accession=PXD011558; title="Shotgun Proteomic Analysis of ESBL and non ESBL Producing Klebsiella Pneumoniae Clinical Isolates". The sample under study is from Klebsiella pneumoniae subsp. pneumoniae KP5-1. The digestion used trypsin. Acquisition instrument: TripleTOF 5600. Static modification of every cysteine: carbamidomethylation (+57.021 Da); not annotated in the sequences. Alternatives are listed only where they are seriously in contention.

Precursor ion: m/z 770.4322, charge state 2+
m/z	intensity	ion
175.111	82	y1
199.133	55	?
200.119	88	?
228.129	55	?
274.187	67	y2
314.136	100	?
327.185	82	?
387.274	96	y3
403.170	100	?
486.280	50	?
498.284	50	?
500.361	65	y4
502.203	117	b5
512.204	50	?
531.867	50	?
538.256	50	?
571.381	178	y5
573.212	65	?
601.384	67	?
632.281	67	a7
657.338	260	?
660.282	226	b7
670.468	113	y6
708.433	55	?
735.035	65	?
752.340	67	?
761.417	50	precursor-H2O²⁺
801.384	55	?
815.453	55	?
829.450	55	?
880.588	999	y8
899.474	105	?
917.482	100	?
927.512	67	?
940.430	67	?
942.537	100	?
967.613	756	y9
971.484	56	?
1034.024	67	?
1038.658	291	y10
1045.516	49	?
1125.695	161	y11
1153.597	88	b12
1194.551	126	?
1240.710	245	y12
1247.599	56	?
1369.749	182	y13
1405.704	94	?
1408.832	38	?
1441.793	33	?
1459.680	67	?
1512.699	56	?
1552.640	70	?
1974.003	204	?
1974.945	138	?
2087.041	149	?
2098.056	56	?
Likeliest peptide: AVEDSASPLVALLVR, secure
Mods: none
Calculated mass: 1538.8668 Da
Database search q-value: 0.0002
Observed mass: 1538.850 Da